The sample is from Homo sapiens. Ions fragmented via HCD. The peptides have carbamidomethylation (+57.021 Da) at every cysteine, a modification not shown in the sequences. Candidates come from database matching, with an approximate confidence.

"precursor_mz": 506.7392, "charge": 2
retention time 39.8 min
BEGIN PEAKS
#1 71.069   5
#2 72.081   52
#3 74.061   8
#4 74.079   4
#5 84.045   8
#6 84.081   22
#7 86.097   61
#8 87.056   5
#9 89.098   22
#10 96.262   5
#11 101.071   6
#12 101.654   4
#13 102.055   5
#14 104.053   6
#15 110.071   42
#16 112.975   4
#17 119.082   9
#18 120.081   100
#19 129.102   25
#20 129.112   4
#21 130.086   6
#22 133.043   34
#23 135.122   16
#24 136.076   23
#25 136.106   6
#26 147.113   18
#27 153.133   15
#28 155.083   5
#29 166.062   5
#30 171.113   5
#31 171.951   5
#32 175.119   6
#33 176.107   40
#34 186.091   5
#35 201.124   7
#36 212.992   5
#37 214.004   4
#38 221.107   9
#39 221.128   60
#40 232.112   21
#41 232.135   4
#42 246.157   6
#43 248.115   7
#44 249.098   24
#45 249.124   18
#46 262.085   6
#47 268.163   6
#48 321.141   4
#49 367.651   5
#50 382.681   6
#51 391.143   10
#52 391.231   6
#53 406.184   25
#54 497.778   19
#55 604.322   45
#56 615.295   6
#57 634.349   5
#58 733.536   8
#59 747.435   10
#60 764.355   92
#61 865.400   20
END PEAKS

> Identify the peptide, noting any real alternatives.
FTCVVCAR (99%)

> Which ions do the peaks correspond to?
{"120.08": "F immonium", "764.36": "y6", "221.13": "a2", "72.08": "V immonium", "604.32": "y5", "133.04": "C(cam) immonium", "406.18": "y3", "865.40": "y7", "249.12": "b2", "391.14": "b3-H2O", "74.06": "T immonium", "246.16": "y2", "175.12": "y1", "382.68": "y6^2+", "262.09": "int. TC"}